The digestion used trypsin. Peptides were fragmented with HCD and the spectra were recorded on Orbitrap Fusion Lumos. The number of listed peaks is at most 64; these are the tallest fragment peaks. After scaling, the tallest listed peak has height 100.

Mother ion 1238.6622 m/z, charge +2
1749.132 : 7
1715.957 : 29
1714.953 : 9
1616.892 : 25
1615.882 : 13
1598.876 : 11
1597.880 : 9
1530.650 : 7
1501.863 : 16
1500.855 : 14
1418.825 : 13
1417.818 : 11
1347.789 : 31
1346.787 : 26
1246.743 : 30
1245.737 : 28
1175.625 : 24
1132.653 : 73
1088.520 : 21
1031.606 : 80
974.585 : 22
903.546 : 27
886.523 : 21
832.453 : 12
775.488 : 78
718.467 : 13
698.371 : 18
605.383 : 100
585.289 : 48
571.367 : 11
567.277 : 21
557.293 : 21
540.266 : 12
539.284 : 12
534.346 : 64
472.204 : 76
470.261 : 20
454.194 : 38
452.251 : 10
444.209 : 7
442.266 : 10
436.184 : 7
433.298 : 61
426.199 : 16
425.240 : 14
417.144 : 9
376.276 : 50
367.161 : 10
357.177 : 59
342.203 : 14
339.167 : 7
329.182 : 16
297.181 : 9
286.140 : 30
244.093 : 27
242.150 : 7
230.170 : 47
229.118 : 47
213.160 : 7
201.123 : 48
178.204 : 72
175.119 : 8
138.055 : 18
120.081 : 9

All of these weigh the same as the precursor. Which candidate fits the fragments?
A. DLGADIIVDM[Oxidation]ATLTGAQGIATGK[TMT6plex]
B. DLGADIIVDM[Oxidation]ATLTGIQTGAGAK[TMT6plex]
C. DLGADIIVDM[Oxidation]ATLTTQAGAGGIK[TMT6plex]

Option A. Ion types: b and y; matched: 19 for A, 13 for B and 12 for C.

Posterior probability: 0.99
Peaks accounted for: y1 376.28; y2 433.30; y3 534.35; y4 605.38; y5 718.47; y6 775.49; y7 903.55; y8 974.59; y9 1031.61; y10 1132.65; y11 1245.74; y12 1346.79; y13 1417.82; b2 229.12; b3 286.14; b4 357.18; b5 472.20; b6 585.29; b7 698.37; y7-NH3 886.52; y14-CH4SO 1500.86; y15-CH4SO 1615.88; y16-CH4SO 1714.95; b4-H2O 339.17; b5-H2O 454.19; b6-H2O 567.28; a2 201.12; a4 329.18; a5 444.21; a6 557.29; internal IV 213.16; internal LGA 242.15; internal GAD 244.09; internal DII 342.20; whole tag 230.17; y11 iso1 1246.74; y12 iso1 1347.79; y13 iso1 1418.83; y14-CH4SO iso1 1501.86